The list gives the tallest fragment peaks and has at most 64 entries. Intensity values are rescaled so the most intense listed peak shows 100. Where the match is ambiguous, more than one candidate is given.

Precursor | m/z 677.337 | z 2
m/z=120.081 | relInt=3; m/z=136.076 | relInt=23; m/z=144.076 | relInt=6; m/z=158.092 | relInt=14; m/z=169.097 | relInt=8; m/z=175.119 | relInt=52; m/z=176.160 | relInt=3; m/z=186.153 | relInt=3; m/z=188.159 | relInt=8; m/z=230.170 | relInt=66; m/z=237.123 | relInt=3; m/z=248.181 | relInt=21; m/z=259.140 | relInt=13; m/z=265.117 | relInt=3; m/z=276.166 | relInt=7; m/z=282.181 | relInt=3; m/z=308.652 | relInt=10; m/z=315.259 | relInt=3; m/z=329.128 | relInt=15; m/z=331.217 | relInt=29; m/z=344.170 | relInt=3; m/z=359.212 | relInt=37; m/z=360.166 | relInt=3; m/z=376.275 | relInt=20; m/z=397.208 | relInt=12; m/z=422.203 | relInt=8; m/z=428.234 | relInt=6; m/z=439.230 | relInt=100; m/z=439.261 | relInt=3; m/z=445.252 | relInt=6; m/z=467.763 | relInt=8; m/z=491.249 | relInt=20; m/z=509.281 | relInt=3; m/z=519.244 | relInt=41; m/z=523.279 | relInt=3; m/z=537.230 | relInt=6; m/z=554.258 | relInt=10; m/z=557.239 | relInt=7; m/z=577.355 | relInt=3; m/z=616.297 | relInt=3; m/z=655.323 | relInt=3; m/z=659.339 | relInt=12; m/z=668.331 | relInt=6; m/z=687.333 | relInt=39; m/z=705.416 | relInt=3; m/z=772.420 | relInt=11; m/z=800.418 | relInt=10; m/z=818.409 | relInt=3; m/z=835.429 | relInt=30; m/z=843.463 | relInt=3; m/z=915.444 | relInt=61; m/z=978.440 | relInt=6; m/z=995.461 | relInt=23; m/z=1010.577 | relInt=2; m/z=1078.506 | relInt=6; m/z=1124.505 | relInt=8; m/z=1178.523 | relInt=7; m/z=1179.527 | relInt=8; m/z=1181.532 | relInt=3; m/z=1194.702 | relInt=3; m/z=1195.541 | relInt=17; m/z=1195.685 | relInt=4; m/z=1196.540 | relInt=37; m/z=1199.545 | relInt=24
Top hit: [TMT6plex]-EC[Carbamidomethyl]PAIDYTR
ID confidence: high, 99%
Modified residues: a TMT 6/10/11-plex tag on the N-terminus and carbamidomethylation on C2; Chemical formula: C55[13C]4H93N14[15N]O19S; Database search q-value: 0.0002; From protein: MOB-like protein phocein (MOB4, Q9Y3A3); Order not shown by the fragments: none
Peaks accounted for:
136.08	imm Y
158.09	y1-NH3
169.10	PA internal
175.12	y1
230.17	intact tag
237.12	YT-CO internal
259.14	y2-NH3
265.12	YT internal
276.17	y2
282.18	PAI internal
329.13	C[Carbamidomethyl]PA internal
331.22	a1
359.21	b1
397.21	PAID internal
422.20	y3-NH3
439.23	y3
491.25	a2
519.24	b2
537.23	y4-NH3
554.26	y4
616.30	b3
659.34	a4
668.33	prec-H2O++
687.33	b4
772.42	a5
800.42	b5
818.41	y7-NH3
835.43	y7
915.44	b6
978.44	y8-NH3
995.46	y8
1078.51	b7

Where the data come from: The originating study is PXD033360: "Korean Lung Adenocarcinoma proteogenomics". The sample under study is from Homo sapiens. Recorded for this sample: material: lung tissue; clinical group: never-smoker lung adenocarcinoma without EGFR or ALK alteration; extract: tryptic peptides, high-pH reversed-phase fraction, global proteome; fraction: 16. Digestion of the proteins employed trypsin. The peptide ions were fragmented by HCD; the mass spectrometer was Q Exactive.